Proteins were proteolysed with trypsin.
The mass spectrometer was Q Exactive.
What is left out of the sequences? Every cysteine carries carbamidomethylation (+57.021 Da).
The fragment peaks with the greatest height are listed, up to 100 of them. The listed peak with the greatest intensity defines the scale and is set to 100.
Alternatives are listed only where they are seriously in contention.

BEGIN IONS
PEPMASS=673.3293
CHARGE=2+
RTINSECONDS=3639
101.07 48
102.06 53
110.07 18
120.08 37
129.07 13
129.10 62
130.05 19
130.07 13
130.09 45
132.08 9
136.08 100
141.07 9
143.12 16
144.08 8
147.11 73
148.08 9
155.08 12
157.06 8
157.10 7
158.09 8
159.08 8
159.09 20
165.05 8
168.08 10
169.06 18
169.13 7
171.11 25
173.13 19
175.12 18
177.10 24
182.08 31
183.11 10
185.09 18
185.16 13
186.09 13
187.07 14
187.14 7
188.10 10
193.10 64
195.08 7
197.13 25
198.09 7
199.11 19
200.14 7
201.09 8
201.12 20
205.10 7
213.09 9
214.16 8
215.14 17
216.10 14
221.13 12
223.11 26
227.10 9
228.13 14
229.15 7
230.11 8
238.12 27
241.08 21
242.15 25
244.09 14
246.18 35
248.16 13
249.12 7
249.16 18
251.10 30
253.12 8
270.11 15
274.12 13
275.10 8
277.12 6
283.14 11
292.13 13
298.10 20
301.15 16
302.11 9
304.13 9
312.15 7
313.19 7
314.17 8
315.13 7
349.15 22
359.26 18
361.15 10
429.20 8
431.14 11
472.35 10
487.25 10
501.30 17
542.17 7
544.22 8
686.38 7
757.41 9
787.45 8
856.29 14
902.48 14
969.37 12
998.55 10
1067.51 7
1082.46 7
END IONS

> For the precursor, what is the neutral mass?
Take the m/z, subtract 1.00728, multiply what remains by 2, and you get 1344.644 Da.

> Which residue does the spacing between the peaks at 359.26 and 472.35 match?
Delta = 113.09; match: leucine or isoleucine (L/I) (residue mass 113.08).

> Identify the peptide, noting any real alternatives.
QGEEDDAEIIVK
Confidence: 99%

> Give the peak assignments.
y1 = 147.11, y1-H2O = 129.10, imm E = 102.06, a1 = 101.07, y1-NH3 = 130.09, y2 = 246.18, b3-NH3 = 298.10, y3 = 359.26, b2-NH3 = 169.06, y8 = 902.48, b8-H2O = 856.29, b2 = 186.09, b9-H2O = 969.37, internal GEED = 431.14, y4 = 472.35, b2-H2O = 168.08, a2 = 158.09, internal AEI = 314.17, y7 = 787.45, b10-H2O = 1082.46, b3 = 315.13, y2-NH3 = 229.15, b5-NH3 = 542.17

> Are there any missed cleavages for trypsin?
No missed cleavages.

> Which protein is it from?
Poly(U)-binding-splicing factor PUF60-B (puf60b, Q6IQE0), residues 460 to 471.

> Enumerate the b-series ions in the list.
b2 and b3.